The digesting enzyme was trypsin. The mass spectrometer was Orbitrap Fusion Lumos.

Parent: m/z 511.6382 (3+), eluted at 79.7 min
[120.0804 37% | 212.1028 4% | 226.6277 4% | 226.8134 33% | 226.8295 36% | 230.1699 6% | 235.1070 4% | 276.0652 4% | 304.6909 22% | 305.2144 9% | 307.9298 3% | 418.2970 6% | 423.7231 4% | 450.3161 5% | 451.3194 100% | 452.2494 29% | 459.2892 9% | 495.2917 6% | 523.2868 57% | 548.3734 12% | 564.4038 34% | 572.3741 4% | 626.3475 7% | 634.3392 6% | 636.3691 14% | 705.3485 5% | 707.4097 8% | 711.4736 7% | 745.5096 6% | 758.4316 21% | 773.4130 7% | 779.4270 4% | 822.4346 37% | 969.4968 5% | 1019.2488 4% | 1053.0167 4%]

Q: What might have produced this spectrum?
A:
#1 [TMTpro]-M[Oxidation]AIADFLK[TMTpro] (99%)

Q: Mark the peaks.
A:
m/z 451.3194: y1+
m/z 564.4038: y2+
m/z 711.4736: y3+
m/z 452.2494: b1+
m/z 523.2868: b2+
m/z 636.3691: b3+
m/z 707.4097: b4+
m/z 822.4346: b5+
m/z 969.4968: b6+
m/z 459.2892: b2-CH4SO+
m/z 572.3741: b3-CH4SO+
m/z 758.4316: b5-CH4SO+
m/z 495.2917: a2+
m/z 120.0804: imm. F
m/z 305.2144: cleaved tag